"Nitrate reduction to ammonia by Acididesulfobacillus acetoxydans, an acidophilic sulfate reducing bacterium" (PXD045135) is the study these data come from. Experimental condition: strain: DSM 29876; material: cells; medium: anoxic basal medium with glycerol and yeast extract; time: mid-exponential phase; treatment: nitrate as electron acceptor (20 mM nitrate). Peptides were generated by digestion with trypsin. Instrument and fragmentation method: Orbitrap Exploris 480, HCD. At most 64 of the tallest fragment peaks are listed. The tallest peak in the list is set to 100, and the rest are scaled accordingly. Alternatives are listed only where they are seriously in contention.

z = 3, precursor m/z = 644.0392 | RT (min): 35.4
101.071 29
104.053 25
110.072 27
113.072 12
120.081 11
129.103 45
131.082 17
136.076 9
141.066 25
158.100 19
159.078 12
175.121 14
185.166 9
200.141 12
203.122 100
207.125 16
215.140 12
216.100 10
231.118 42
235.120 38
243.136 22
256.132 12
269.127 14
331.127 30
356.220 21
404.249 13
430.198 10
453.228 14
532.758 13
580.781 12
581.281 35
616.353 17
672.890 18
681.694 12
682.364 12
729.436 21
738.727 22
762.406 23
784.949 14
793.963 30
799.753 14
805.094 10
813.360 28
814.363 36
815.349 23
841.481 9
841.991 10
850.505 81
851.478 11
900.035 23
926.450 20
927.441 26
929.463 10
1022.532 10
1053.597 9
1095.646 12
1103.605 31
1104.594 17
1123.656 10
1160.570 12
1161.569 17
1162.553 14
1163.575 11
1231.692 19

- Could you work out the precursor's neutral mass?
  With 1.00728 as the proton mass, (m/z − 1.00728) × 3 = 1929.096 Da.

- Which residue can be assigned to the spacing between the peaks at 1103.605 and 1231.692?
  Gap: 128.087 | Match: lysine (K) | Residue mass: 128.095

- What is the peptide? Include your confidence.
  MVLEIIKTELNEIKEK (confidence 99%)

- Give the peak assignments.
  immonium M at 104.053 | y1-H2O at 129.103 | a2 at 203.122 | b2 at 231.118 | internal LEI at 356.220 | y3 at 404.249 | y10++ at 616.353 | y11++ at 672.890 | y12++ at 729.436 | y13-H2O++ at 784.949 | y13++ at 793.963 | y14-H2O++ at 841.481 | y14-NH3++ at 841.991 | y14++ at 850.505 | y15++ at 900.035 | y9 at 1103.605 | y10 at 1231.692

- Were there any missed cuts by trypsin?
  2, after K7 and K14.